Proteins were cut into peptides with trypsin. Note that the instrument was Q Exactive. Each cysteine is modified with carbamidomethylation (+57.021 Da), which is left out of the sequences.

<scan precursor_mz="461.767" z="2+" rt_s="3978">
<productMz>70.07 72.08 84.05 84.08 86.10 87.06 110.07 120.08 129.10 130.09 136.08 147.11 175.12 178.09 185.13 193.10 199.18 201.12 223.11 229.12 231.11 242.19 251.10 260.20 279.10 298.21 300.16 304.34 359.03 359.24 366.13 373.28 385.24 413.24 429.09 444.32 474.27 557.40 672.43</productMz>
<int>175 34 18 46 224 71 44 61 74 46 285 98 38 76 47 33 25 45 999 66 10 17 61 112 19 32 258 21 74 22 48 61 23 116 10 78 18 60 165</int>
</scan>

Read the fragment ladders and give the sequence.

A precursor at m/z 461.767 with charge 2+ means a neutral mass of 921.519 Da.

y ladder as read from the C-terminus, with water plus a proton (19.018) as the base:
y1 147.11: +128.09 = K
y2 260.20: +113.09 = L/I
y3 373.28: +113.08 = L/I
y4 444.32: +71.04 = A
y5 557.40: +113.08 = L/I
y6 672.43: +115.03 = D
What is left from the last y ion to MH+: 250.10 = a gap that may be S + Y (this step gives no order)

b series, read from the N-terminus, starting from a proton (1.007):
b2 251.10: +250.09 = a gap that may be S + Y (this step gives no order)
b3 366.13: +115.03 = D

That gives <gap 250.09>DLALLK; these steps do not settle the rest. L stands for leucine or isoleucine, which have the same mass.

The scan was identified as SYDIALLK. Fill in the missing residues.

- SY: calculated 250.095, observed 250.09
Whole peptide: calculated 921.517 Da, measured 921.519.

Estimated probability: 99%
Marked peaks:
ion	m/z
Imm-K-17	84.08
Imm-L/I	86.10
y1-18	129.10
y1-17	130.09
Imm-Y	136.08
y1	147.11
internal-IA	185.13
internal-DI-28	201.12
a2	223.11
internal-DI	229.12
y2-18	242.19
b2	251.10
y2	260.20
internal-YD	279.10
internal-IAL	298.21
internal-DIA	300.16
b3	366.13
y3	373.28
internal-DIAL	413.24
y4	444.32
y5	557.40
y6	672.43